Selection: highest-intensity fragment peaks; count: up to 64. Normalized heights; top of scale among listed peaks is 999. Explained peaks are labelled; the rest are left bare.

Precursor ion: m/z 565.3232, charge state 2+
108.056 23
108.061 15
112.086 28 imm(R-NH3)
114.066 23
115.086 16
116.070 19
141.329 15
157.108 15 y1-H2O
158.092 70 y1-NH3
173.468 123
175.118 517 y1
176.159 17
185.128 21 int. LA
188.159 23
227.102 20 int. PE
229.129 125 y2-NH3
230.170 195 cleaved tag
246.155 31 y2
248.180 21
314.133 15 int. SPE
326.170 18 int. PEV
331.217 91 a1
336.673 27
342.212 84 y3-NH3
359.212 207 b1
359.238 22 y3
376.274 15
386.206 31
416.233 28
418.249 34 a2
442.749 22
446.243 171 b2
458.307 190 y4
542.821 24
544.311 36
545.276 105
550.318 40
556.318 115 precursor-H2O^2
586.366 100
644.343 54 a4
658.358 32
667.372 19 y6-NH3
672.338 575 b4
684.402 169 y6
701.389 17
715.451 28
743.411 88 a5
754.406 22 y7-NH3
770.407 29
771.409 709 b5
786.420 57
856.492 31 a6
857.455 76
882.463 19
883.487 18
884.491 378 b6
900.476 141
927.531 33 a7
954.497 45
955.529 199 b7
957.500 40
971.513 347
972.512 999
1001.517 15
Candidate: (tmt)-ESPEVLAR
Posterior probability: 99%
Molecular formula: C46[13C]4H85N12[15N]O16
Theoretical neutral mass: 1128.6342 Da
Precursor mass error: -2.1 ppm
Cleavages seen: 6 of 7
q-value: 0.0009
Stretches of unproven order: P3-E4
Probably mixed in: (tmt)-AEDLQAVR/2 at m/z 565.82, with 545.28 (b3), 586.37 (y5), 658.36 (b4), 701.39 (y6), 786.42 (b5), 857.46 (b6)

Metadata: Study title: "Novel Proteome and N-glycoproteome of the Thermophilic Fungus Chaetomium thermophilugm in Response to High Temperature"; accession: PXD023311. The origin of the sample is Thermochaetoides thermophila. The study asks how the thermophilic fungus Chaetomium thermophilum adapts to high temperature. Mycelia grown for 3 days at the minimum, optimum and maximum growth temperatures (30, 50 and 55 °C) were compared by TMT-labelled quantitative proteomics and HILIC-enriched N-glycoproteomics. Recorded for this sample: strain: CGMCC 3.17990; material: mycelium; medium: CCM medium; time: 3 days growth; temperature: 30, 50 and 55 °C mixed in one TMT set; fraction: 6. Proteins were subjected to digestion with trypsin. Instrument used: Q Exactive Plus. Fragmentation used: HCD.